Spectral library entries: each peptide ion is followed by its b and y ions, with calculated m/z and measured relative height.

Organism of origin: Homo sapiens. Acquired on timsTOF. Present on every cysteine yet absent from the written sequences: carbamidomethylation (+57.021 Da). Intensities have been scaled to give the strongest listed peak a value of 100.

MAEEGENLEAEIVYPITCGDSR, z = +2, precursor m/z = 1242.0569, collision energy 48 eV
695.278 (41) [y6+];
874.361 (91) [b8+];
905.415 (24) [y8+];
1003.404 (64) [b9+];
1068.478 (33) [y9+];
1167.546 (81) [y10+];
1203.483 (100) [b11+];
1280.630 (33) [y11+];
1415.636 (34) [b13+];
1578.699 (32) [b14+];
1609.753 (62) [y14+]

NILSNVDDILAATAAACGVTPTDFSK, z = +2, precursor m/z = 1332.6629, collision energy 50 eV
694.341 (100) [y6+];
795.388 (98) [y7+];
1097.584 (84) [b10+];
1253.583 (68) [y12+];
1324.620 (81) [y13+]

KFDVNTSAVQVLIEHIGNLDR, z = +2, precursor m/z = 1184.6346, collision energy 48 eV
391.198 (100) [b3+];
574.294 (41) [y5+];
953.480 (65) [y8+];
962.494 (55) [b9+];
1090.553 (57) [b10+]

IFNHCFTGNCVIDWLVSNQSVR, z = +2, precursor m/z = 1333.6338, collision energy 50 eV
512.262 (65) [b4+];
690.353 (77) [y6+];
789.421 (34) [y7+];
1088.585 (100) [y9+];
1091.473 (62) [b9+];
1203.612 (75) [y10+];
1578.683 (92) [b13+]

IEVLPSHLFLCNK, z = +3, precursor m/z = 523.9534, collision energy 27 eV
243.134 (38) [b2+];
342.202 (39) [b3+];
388.719 (52) [b7++];
421.186 (22) [y3+];
466.245 (41) [y7++];
534.270 (47) [y4+];
558.287 (86) [y9++];
614.829 (100) [y10++];
655.352 (32) [b11++];
664.363 (31) [y11++];
681.339 (68) [y5+];
712.374 (31) [b12++];
728.884 (87) [y12++];
776.430 (24) [b7+];
794.423 (53) [y6+];
931.482 (22) [y7+];
1018.514 (17) [y8+];
1115.567 (27) [y9+]

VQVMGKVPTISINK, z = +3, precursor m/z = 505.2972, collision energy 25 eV
228.134 (64) [b2+];
261.156 (21) [y2+];
374.240 (60) [y3+];
386.732 (52) [y7++];
461.272 (44) [y4+];
515.265 (15) [b5+];
528.824 (27) [y10++];
574.356 (15) [y5+];
594.344 (48) [y11++];
643.879 (100) [y12++];
707.908 (40) [y13++];
742.428 (55) [b7+];
772.456 (28) [y7+];
871.525 (29) [y8+];
1056.641 (24) [y10+]